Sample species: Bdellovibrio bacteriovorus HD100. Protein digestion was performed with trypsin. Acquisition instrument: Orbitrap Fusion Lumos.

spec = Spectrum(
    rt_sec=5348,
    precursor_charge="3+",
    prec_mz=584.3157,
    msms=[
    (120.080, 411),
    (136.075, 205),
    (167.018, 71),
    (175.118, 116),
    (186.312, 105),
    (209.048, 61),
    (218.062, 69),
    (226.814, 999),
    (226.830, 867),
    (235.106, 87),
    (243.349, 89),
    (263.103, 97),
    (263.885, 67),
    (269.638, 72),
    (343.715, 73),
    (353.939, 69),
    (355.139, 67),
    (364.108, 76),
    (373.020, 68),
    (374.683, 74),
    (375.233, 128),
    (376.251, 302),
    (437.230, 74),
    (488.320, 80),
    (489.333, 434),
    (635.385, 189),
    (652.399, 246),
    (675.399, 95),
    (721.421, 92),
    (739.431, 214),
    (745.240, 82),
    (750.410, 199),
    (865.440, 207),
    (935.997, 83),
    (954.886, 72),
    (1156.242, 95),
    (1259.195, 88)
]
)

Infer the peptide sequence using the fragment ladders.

The 3+ precursor at m/z 584.3157 corresponds to a neutral mass of 1749.925 Da.

Here is the y series, read from the C-terminus and starting from water plus a proton (19.018):
y1 175.118: +156.100 = R
y3 375.233: +200.115 = possibly L/I + S, or T + V
y4 488.320: +113.087 = L/I
y5 635.385: +147.065 = F
y6 750.410: +115.025 = D
y7 865.440: +115.030 = D
Mass difference, last y ion to MH+: 885.49 = a gap, not read here

b ions: N-terminus first, starting mass one proton (1.007):
b1 376.251: +375.244 = A with the terminal +304.21
b2 489.333: +113.082 = L/I
b3 652.399: +163.066 = Y
b4 739.431: +87.032 = S

The complement of y 865.440 lies 147.07 from b 739.431: F

Combined: [TMTpro]-ALYSFDDFL<gap 200.115>R. These steps give only the mass of each gap. Mass does not tell L from I, so L stands for either.

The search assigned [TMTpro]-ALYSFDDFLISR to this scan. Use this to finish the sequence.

- IS: calculated 200.116, observed 200.115
Peptide mass: 1749.926 Da (calculated).

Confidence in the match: very strong
Identified fragments:
175.118: y1
375.233: y3
488.320: y4
635.385: y5
750.410: y6
865.440: y7
376.251: b1
489.333: b2
652.399: b3
739.431: b4
721.421: b4-H2O
235.106: int. SF
263.103: int. FD
120.080: F immonium
136.075: Y immonium